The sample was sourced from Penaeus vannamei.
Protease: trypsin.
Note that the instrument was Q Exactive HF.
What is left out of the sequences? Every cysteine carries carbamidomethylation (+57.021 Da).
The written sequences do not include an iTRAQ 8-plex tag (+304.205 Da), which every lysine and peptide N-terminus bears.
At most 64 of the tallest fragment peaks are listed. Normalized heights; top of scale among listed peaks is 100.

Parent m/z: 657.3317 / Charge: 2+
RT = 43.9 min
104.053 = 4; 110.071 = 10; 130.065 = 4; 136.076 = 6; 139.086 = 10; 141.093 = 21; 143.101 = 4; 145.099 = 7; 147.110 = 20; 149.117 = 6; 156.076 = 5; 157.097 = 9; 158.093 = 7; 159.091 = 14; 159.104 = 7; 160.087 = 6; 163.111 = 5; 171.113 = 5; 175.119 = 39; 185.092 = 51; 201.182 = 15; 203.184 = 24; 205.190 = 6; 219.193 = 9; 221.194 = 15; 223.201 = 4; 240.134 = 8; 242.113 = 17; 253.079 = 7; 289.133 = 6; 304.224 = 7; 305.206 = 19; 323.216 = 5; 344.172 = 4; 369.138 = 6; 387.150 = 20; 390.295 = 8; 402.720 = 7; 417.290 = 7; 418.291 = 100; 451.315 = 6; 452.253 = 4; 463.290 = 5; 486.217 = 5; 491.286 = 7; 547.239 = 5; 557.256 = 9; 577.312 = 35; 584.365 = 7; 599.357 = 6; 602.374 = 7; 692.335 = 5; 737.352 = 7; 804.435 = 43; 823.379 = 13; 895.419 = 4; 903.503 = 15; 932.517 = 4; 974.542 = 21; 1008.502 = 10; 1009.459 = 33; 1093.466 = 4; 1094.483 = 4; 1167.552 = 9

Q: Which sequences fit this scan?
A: WMDGTIMR 99%

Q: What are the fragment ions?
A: {"104.05": "immonium M", "158.09": "y1-NH3+", "159.09": "immonium W", "175.12": "y1+", "289.13": "y2-NH3+", "463.29": "a1+", "491.29": "b1+", "577.31": "y5+", "692.34": "y6+", "737.35": "b3+", "823.38": "y7+", "895.42": "b5+", "1008.50": "b6+"}

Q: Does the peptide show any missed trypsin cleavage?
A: Missed sites: 0.